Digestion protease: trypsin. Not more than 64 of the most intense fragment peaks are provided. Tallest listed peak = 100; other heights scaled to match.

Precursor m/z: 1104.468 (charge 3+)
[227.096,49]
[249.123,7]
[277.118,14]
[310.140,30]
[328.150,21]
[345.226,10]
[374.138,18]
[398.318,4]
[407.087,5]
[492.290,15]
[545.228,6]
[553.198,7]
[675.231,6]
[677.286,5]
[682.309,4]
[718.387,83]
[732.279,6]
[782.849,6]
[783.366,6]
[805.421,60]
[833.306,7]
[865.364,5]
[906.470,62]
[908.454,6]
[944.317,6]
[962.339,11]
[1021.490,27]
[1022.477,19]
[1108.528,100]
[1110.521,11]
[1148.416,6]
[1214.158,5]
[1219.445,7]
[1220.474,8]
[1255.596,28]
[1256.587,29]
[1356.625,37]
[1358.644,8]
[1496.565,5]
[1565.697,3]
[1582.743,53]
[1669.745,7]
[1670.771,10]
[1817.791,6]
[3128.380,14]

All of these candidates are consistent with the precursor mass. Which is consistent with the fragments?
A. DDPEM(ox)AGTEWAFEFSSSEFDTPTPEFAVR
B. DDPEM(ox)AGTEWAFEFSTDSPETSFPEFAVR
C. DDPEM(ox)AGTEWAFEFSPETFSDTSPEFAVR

Pick C, DDPEM(ox)AGTEWAFEFSPETFSDTSPEFAVR. In terms of matched b and y ions, the counts are 10 for A, 10 for B and 16 for C.

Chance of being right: 0.99
Fragment annotation:
- 345.226: y3
- 492.290: y4
- 718.387: y6
- 805.421: y7
- 906.470: y8
- 1021.490: y9
- 1108.528: y10
- 1255.596: y11
- 1356.625: y12
- 1582.743: y14
- 1669.745: y15
- 675.231: b6
- 833.306: b8
- 962.339: b9
- 1148.416: b10
- 1219.445: b11
- 1565.697: y14-NH3
- 783.366: y14-NH3^2+
- 944.317: b9-H2O
- 249.123: int. TF
- 277.118: int. FE
- 310.140: int. PET-H2O
- 328.150: int. PET
- 374.138: int. PEM(ox)